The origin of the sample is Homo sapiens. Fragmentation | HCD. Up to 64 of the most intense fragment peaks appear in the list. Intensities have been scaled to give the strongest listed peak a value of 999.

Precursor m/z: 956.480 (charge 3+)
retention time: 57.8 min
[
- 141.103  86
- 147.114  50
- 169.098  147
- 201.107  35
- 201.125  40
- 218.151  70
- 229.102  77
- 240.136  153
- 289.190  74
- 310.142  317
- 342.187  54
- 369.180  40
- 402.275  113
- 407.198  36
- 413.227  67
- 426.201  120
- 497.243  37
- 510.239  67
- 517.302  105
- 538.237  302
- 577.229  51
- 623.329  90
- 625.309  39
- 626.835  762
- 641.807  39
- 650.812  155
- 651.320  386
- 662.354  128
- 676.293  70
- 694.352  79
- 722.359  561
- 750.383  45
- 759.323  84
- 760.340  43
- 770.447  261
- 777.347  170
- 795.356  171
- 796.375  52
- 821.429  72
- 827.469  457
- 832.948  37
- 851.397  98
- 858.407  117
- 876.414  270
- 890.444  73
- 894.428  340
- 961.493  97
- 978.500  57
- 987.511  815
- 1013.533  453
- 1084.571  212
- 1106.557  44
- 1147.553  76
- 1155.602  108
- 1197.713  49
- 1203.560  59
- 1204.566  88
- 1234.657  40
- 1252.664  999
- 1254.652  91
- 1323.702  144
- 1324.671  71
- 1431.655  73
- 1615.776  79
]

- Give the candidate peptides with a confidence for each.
  VTSFSGSEVPPDPMLAPAAGEGPGVDLAAK 99%

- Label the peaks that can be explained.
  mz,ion
141.10,int. AP-CO
147.11,y1
169.10,int. AP
201.11,int. PM-CO
201.13,b2
218.15,y2
229.10,int. PM
240.14,int. APA
289.19,y3
310.14,int. PPD
342.19,int. PML
369.18,int. PGVD
402.28,y4
407.20,int. PPDP
413.23,int. PMLA
426.20,int. PAAGE
517.30,y5
538.24,int. PPDPM
625.31,int. PDPMLA
626.84,y14++
651.32,int. PPDPML
662.35,y15++
770.45,y8
777.35,b8-H2O
795.36,b8
827.47,y9
832.95,y18++
876.41,b9-H2O
894.43,b9
978.50,y21-H2O++
987.51,y21++
1013.53,y11
1084.57,y12
1155.60,y13
1203.56,b12
1234.66,y14-H2O
1252.66,y14
1323.70,y15
1431.66,b14
1615.78,b16

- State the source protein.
  Nicotinate phosphoribosyltransferase (NAPRT, Q6XQN6), residues 216 to 245.

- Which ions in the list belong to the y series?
  y1, y2, y3, y4, y5, y8, y9, y11, y12, y13, y14, y15, y18 and y21.